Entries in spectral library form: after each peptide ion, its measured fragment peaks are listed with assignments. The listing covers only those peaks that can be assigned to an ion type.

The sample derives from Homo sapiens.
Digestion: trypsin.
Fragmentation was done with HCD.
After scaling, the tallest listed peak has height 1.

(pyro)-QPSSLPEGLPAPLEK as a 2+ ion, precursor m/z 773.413
147.113 = 0.03 [y1+]
209.092 = 0.04 [b2+]
227.103 = 0.03 [internal PE]
276.156 = 0.03 [y2+]
284.124 = 0.04 [internal PEG]
296.125 = 0.05 [b3+]
365.146 = 0.39 [b4-H2O+]
383.156 = 0.20 [b4+]
397.209 = 0.09 [internal LPEG]
468.245 = 0.07 [a5+]
478.230 = 0.39 [b5-H2O+]
486.294 = 0.17 [y4+]
496.241 = 0.13 [b5+]
525.796 = 0.20 [y10++]
565.295 = 0.04 [internal PEGLPA]
654.383 = 0.39 [y6+]
767.466 = 0.03 [y7+]
779.357 = 0.05 [b8+]
824.491 = 0.12 [y8+]
892.443 = 0.05 [b9+]
953.527 = 0.02 [y9+]
1050.585 = 1.00 [y10+]
Confidence in the match: 0.99

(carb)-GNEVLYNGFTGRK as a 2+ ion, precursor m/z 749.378
120.081 = 0.13 [immonium F]
129.102 = 0.21 [y1-H2O+]
136.076 = 0.13 [immonium Y]
147.113 = 0.15 [y1+]
172.072 = 0.13 [internal NG]
213.159 = 0.09 [internal VL]
215.078 = 0.29 [b2+]
244.092 = 0.18 [internal NE]
316.124 = 0.11 [a3+]
327.094 = 0.14 [b3-NH3+]
344.120 = 1.00 [b3+]
426.163 = 0.11 [b4-NH3+]
443.188 = 0.53 [b4+]
556.274 = 0.15 [b5+]
665.371 = 0.16 [y6+]
779.418 = 0.36 [y7+]
925.453 = 0.12 [y8-NH3+]
942.479 = 0.71 [y8+]
1038.532 = 0.09 [y9-NH3+]
1055.566 = 0.63 [y9+]
1154.631 = 0.15 [y10+]
Confidence in the match: 0.99

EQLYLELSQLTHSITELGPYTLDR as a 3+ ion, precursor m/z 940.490
240.098 = 0.55 [b2-H2O+]
258.109 = 0.64 [b2+]
353.181 = 0.66 [b3-H2O+]
371.191 = 0.40 [b3+]
397.210 = 0.22 [internal ELGP]
516.248 = 0.37 [b4-H2O+]
764.394 = 0.50 [y6+]
821.415 = 1.00 [y7+]
922.497 = 0.35 [y16++]
934.504 = 0.35 [y8+]
1063.538 = 0.23 [y9+]
1087.545 = 0.30 [b9-NH3+]
1143.599 = 0.29 [y20++]
1164.596 = 0.60 [y10+]
1225.125 = 0.23 [y21++]
1277.664 = 0.24 [y11+]
1364.713 = 0.36 [y12+]
1501.771 = 0.35 [y13+]
1602.798 = 0.30 [y14+]
Confidence in the match: 0.99